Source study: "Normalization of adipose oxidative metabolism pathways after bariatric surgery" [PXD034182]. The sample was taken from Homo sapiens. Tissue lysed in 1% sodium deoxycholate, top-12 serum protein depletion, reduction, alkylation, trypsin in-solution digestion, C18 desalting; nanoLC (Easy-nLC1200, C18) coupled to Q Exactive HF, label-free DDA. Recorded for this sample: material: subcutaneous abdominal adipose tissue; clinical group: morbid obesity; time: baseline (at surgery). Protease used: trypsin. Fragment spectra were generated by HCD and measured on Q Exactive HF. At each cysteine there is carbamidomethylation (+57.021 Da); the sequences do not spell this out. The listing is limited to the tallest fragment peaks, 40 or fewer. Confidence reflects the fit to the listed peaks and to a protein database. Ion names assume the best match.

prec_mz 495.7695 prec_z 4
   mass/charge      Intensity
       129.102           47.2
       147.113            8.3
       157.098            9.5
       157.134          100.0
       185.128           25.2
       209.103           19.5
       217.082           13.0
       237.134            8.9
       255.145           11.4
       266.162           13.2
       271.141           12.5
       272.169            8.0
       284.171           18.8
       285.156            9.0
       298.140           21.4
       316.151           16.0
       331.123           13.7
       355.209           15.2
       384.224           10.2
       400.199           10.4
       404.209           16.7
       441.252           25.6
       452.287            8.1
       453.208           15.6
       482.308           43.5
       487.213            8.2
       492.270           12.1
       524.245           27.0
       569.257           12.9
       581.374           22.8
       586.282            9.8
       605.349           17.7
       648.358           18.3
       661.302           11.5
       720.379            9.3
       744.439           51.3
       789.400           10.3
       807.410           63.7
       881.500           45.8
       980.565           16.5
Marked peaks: a2 129.10, b2 157.10, int(TD) 217.08, int(VH) 237.13, y2-17 255.15, y2 272.17, int(VTD-18) 298.14, int(VTD) 316.15, int(TDN) 331.12, int(VHY) 400.20, y7^2 441.25, y4 482.31, b5 487.21, b6-17 569.26, y5 581.37, b6 586.28, y11^2 648.36, y6 744.44, b15-18^2 789.40, y7 881.50, y8 980.57
Potential peptides:
1. GVTDNVVDTVVHYVPLPR - 99%
Mods: none; Formula: C89H142N24O27; Calculated monoisotopic mass: 1979.0476 Da; Cleavages seen: 10 of 17; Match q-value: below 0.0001; Precursor neutral mass: 1979.049 Da